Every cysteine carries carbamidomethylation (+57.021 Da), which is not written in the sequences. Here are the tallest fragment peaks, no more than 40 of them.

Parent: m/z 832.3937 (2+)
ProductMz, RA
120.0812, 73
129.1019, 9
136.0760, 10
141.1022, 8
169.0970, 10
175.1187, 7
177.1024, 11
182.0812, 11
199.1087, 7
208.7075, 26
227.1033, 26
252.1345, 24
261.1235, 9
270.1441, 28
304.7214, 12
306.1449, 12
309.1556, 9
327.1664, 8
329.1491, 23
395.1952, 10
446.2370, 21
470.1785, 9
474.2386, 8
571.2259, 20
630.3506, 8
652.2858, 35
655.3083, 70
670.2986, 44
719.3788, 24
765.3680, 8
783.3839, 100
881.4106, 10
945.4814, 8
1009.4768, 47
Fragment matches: 783.3839 is b7, 120.0812 is immonium F, 655.3083 is y6, 1009.4768 is b9, 670.2986 is b6, 652.2858 is b6-H2O, 270.1441 is int PAT, 227.1033 is int PE, 719.3788 is b7-CH4SO, 252.1345 is int PAT-H2O, 329.1491 is y2, 571.2259 is b5, 306.1449 is int TGF, 182.0812 is y1, 136.0760 is immonium Y, 395.1952 is int PEPA, 881.4106 is y8, 169.0970 is int PA, 470.1785 is b4, 765.3680 is b7-H2O, 327.1664 is int PATG, 141.1022 is int PA-CO, 945.4814 is b9-CH4SO, 199.1087 is int PE-CO
Rank 1: NM[Oxidation]HATVIPEPATGFY (confident, 99%)
Mods: oxidation on M2 | Calculated monoisotopic mass: 1662.7712 Da | Mass error: +1.0 ppm | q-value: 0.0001 | Protein match: Intraflagellar transport protein 57 homolog (IFT57, Q9NWB7) | Position in protein: 415-429 | Taxon: Homo sapiens | Order taken from the database: N1-A4, P8-E9, P10-G13

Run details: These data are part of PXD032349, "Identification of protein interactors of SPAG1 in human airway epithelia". Species sampled: Homo sapiens. The study seeks the protein interaction partners of the dynein axonemal assembly factor SPAG1 in human airway epithelia, to understand its role in assembling ciliary dynein arms and in primary ciliary dyskinesia. SPAG1 was immunoprecipitated and the co-purified proteins were identified by LC-MS/MS in three separate acquisition batches. SPAG1 immunoprecipitates were run briefly into SDS-PAGE, reduced, alkylated and digested with trypsin in gel, then desalted on C18. They were analysed by nanoLC (C18, 120 min) on a Q Exactive HF with data-dependent top-15 HCD. Protease: trypsin. Measured on Q Exactive HF (HCD).